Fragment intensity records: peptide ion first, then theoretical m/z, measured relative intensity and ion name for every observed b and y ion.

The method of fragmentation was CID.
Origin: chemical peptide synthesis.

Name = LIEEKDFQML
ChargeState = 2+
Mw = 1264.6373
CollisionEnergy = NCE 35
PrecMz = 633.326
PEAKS
1039.476[100] = y8
1003.509[82] = b8
567.779[63] = b9^2+
263.142[32] = y2
227.175[30] = b2
502.258[29] = b8^2+
910.434[25] = y7
485.261[24] = b4
781.391[21] = y6
520.242[17] = y8^2+
613.356[17] = b5
875.451[17] = b7
356.218[13] = b3
391.201[11] = y3
1134.550[11] = b9
576.784[10] = y9^2+
728.383[9] = b6
538.269[6] = y4
653.296[3] = y5
1152.561[2] = y9
364.695[1] = b6^2+
438.229[1] = b7^2+
455.721[1] = y7^2+

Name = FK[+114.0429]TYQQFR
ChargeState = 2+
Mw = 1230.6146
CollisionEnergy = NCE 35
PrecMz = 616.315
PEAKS
842.416[100] = y6
390.214[36] = b2
741.368[24] = y5
578.305[18] = y4
542.780[15] = y7^2+
491.261[14] = b3
450.246[13] = y3
322.187[9] = y2
782.383[7] = b5
654.325[5] = b4
910.442[5] = b6
1057.510[5] = b7
391.695[4] = b5^2+
529.259[1] = b7^2+
1084.553[1] = y7

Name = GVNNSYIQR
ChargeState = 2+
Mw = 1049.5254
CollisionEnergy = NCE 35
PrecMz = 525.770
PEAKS
447.725[100] = y7^2+
579.325[35] = y4
416.262[34] = y3
303.178[32] = y2
666.357[31] = y5
894.443[25] = y7
780.400[19] = y6
472.215[16] = b5
876.421[13] = b8
175.119[10] = y1
748.362[10] = b7
385.183[9] = b4
635.278[9] = b6
271.140[7] = b3
157.097[3] = b2
497.259[1] = y8^2+

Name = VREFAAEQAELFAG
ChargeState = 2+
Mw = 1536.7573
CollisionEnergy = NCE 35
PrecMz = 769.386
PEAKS
731.870[100] = b13^2+
696.351[43] = b12^2+
1244.627[19] = b11
622.817[13] = b11^2+
674.362[10] = b6
1131.543[10] = b10
603.325[7] = b5
1002.500[7] = b9
803.405[6] = b7
931.463[6] = b8
294.145[4] = y3
566.275[4] = b10^2+
735.367[4] = y7
466.235[3] = b8^2+
532.288[3] = b4
607.309[3] = y6
864.410[3] = y8
935.447[3] = y9
407.229[2] = y4
536.271[2] = y5
1006.484[2] = y10
719.852[1] = y13^2+